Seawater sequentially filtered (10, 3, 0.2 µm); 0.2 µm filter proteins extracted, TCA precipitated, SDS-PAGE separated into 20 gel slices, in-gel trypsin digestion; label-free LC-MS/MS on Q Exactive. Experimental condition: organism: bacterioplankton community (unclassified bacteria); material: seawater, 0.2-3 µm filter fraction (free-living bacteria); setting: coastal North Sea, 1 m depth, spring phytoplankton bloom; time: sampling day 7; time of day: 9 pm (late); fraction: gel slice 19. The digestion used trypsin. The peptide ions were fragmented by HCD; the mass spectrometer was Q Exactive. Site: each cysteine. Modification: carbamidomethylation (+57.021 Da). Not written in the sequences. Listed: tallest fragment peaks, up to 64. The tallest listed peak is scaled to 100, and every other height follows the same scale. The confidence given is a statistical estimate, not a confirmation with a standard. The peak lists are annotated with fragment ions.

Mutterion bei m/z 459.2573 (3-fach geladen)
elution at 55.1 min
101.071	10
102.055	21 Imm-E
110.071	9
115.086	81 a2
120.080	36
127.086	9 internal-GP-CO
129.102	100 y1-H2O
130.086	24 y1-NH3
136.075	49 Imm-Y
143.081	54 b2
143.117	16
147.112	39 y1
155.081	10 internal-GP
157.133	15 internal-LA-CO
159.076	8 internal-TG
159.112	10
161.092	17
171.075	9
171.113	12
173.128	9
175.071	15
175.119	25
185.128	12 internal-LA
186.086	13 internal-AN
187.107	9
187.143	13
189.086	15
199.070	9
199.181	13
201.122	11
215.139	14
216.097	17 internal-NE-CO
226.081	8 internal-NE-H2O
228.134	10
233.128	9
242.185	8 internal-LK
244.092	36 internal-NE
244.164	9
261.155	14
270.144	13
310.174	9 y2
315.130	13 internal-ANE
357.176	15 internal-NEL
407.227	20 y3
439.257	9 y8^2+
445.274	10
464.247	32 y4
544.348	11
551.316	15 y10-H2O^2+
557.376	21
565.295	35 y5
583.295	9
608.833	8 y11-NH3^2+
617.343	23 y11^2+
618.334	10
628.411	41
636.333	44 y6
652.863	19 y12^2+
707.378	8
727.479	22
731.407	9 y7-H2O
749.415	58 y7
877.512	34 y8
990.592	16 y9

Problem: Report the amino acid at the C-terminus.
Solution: Residue: lysine (K).

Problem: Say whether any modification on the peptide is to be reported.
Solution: No modification to report.

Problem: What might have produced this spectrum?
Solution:
  AANELKLATGPYK (confidence 0.99)